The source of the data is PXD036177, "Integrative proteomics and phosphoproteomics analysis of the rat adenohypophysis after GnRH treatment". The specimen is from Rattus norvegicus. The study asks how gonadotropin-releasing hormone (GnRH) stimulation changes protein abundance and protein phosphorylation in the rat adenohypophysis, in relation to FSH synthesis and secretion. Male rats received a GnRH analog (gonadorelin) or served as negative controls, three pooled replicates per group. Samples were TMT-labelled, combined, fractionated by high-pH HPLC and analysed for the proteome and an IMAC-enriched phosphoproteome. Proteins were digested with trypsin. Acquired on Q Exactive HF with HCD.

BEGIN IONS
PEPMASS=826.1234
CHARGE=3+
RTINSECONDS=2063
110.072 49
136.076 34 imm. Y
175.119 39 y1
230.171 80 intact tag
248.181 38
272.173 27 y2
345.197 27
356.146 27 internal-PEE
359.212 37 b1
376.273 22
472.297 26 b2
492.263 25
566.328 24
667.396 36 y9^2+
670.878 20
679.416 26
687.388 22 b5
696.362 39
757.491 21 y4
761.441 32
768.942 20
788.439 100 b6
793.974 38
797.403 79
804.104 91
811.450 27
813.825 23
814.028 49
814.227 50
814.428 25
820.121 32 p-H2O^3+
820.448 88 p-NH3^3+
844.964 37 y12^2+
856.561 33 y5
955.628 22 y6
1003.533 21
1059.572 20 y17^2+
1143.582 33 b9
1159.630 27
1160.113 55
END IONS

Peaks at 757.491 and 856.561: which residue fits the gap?
A difference of 99.070 is observed; it matches valine (V), residue mass 99.068.

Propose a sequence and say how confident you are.
1. (tmt)-ELGSATPEEYNTVVQK(tmt)PR | 0.99

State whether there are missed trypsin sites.
None were missed.

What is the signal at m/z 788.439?
The annotation at m/z 788.439 is b6, which stands for the first 6 residues (ELGSAT), charge 1+.

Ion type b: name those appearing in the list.
b1, b2, b5, b6 and b9.